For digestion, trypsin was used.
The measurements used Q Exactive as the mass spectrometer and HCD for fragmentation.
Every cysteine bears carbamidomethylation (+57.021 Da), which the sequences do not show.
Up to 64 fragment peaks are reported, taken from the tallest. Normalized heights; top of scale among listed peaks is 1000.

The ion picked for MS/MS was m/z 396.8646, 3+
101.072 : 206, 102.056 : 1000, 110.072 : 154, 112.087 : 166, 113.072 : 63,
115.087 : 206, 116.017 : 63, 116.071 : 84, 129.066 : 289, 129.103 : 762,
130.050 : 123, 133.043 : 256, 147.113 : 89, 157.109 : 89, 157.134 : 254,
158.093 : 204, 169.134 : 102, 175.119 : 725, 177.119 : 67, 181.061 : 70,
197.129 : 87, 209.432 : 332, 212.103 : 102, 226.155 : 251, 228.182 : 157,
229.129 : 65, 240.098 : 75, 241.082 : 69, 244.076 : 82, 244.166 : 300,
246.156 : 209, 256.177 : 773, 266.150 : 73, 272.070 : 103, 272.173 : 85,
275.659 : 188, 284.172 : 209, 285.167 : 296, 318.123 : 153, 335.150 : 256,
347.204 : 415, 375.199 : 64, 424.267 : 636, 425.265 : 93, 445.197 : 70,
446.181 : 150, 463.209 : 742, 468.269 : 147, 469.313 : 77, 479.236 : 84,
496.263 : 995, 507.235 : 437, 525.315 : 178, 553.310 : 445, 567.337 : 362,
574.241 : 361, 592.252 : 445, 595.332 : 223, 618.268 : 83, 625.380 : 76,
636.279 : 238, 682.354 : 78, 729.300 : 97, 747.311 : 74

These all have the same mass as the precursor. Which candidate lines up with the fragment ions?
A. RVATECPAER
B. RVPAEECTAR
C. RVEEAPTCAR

Chosen: B (RVPAEECTAR). Count of matched b and y ions: 3 for A, 10 for B and 5 for C.

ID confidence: very high
Peak labels: 175.119 is y1 +R | 246.156 is y2 +A | 347.204 is y3 +T | 507.235 is y4 +C | 636.279 is y5 +E | 256.177 is b2 +RV | 177.119 is b3 2+ +P | 424.267 is b4 +A | 553.310 is b5 +E | 682.354 is b6 +E | 157.109 is y1-H2O | 158.093 is y1-NH3 | 229.129 is y2-NH3 | 618.268 is y5-H2O | 747.311 is y6-H2O | 228.182 is a2 | 525.315 is a5 | 102.056 is imm(E) | 112.087 is imm(R-NH3) | 133.043 is imm(C(cam))
Probable second peptide in the scan: GARPNVEQCR (3+, m/z 396.20): 129.066 is b2 | 285.167 is b3 | 335.150 is y2 | 463.209 is y3 | 496.263 is b5 | 592.252 is y4 | 595.332 is b6